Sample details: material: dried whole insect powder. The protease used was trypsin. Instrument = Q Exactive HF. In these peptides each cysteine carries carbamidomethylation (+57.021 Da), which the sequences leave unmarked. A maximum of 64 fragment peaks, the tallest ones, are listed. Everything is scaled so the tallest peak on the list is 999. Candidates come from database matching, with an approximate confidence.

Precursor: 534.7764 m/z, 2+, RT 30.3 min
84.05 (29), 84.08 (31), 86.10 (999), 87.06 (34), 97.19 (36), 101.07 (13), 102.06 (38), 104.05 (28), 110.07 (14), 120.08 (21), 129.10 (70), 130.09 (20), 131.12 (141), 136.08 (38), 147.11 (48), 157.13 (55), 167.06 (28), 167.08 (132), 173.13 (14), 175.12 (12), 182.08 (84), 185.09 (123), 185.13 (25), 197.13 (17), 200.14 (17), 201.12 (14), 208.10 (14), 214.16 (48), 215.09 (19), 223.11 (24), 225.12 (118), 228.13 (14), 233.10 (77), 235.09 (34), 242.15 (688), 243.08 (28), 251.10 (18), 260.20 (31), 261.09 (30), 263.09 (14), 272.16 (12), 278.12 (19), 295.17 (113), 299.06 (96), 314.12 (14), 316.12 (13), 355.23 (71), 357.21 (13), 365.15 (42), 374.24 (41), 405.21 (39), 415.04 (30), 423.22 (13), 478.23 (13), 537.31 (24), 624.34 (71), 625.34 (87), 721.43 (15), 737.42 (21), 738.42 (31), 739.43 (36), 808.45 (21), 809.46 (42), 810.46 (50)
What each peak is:
147.11: y1
260.20: y2
374.24: y3
537.31: y4
624.34: y5
737.42: y6
808.45: y7
261.09: b2
129.10: y1-H2O
130.09: y1-NH3
357.21: y3-NH3
243.08: b2-H2O
314.12: b3-H2O
102.06: a1
233.10: a2
272.16: internal ALS
365.15: internal SYN
478.23: internal LSYN
84.05: imm(E-H2O)
84.08: imm(K-NH3)
86.10: imm(L/I)
87.06: imm(N)
104.05: imm(M)
136.08: imm(Y)
Peptide: EMALSYNLK
Match confidence: confident
Next best: nothing close
Elemental formula: C47H77N11O15S
Theoretical neutral mass: 1067.5321 Da
Explained intensity: 43%
Bond coverage: 7 of 8
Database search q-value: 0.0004
Precursor neutral mass: 1067.538 Da
Residues whose order the peaks leave open: E1-M2